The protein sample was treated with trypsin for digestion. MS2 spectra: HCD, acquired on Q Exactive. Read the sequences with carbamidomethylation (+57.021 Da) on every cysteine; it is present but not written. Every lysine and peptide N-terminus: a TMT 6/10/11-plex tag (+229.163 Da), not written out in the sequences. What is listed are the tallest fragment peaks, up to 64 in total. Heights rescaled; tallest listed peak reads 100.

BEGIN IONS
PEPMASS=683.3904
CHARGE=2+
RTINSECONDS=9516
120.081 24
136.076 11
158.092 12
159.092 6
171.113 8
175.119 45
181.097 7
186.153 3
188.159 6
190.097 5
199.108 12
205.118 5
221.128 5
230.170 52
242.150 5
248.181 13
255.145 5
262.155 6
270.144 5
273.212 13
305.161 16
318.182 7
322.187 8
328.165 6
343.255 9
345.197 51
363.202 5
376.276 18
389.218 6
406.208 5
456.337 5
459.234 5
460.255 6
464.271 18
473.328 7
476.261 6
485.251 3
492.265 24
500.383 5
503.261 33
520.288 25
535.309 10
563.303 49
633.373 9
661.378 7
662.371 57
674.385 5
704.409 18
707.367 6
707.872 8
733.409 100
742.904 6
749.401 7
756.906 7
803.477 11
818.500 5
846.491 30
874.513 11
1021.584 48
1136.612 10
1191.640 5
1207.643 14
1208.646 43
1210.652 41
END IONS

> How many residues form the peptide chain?
Length: 10 residues.

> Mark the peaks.
120.081 imm. F
158.092 y1-NH3
171.113 int AV
175.119 y1
181.097 int PT-H2O
199.108 int PT
230.170 tag ion
242.150 int AVA
305.161 y2-NH3
318.182 int FAV
322.187 y2
345.197 b1
389.218 int FAVA
406.208 y3-NH3
464.271 a2
492.265 b2
503.261 y4-NH3
520.288 y4
535.309 a3
563.303 b3
633.373 y5
662.371 b4
674.385 parent-H2O 2+
704.409 y6
733.409 b5
803.477 y7
818.500 a6
846.491 b6
874.513 y8
1021.584 y9

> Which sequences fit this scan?
DFAVAIPTFR, firm